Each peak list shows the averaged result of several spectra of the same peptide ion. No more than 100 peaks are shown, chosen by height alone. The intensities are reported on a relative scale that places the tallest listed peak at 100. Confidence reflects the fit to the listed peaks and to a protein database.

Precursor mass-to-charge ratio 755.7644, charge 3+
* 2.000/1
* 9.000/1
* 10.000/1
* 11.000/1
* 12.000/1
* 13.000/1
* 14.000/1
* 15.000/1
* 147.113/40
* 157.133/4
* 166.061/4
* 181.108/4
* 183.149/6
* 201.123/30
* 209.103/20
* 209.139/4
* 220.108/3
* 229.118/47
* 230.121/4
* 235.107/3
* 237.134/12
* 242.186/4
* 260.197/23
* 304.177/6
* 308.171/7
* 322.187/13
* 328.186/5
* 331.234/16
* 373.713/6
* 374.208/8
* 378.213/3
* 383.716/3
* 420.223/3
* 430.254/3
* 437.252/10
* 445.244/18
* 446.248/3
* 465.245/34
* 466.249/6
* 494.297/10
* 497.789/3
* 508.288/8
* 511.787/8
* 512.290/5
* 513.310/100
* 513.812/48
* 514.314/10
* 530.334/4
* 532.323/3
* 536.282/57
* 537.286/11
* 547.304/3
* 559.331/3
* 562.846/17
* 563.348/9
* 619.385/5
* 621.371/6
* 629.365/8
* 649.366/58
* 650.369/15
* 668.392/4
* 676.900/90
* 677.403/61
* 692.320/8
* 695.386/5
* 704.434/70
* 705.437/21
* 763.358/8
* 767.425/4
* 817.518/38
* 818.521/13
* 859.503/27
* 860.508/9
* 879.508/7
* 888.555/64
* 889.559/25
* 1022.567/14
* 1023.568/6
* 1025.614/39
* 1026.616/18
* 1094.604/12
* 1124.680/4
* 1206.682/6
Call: M(ox)QPGITLRDLVHAIPLYAIK - firm, 99%
Elemental formula: C104H173N27O27S
Monoisotopic mass: 2264.2715 Da
Bonds covered: 11 of 19
Protein match: Aconitate hydratase B (acnB, P36683)
Protein's organism: Escherichia coli
Order not fixed by the main ion series: M1-R8, P15-L16
Annotation:
y1 147.113
internal HA-CO 181.108
internal DL-CO 201.123
internal HA 209.103
internal VH-CO 209.139
internal DL 229.118
internal DL 13C 230.121
internal YA 235.107
internal VH 237.134
y2-H2O 242.186
y2 260.197
internal VHA 308.171
internal HAI 322.187
internal DLV 328.186
y3 331.234
internal PLY 374.208
internal PLYA 445.244
internal PLYA 13C 446.248
internal DLVH 465.245
internal DLVH 13C 466.249
y4 494.297
y9^2+ 513.310
y9^2+ 13C 513.812
y9^2+ 13C2 514.314
y10^2+ 562.846
y10^2+ 13C 563.348
y11^2+ 619.385
y12-NH3^2+ 668.392
y12^2+ 676.900
y12^2+ 13C 677.403
y6 704.434
y6 13C 705.437
y7 817.518
y7 13C 818.521
y8 888.555
y8 13C 889.559
y9 1025.614
y9 13C 1026.616
y10 1124.680

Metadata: Species: Escherichia coli. Peptides were fragmented with HCD.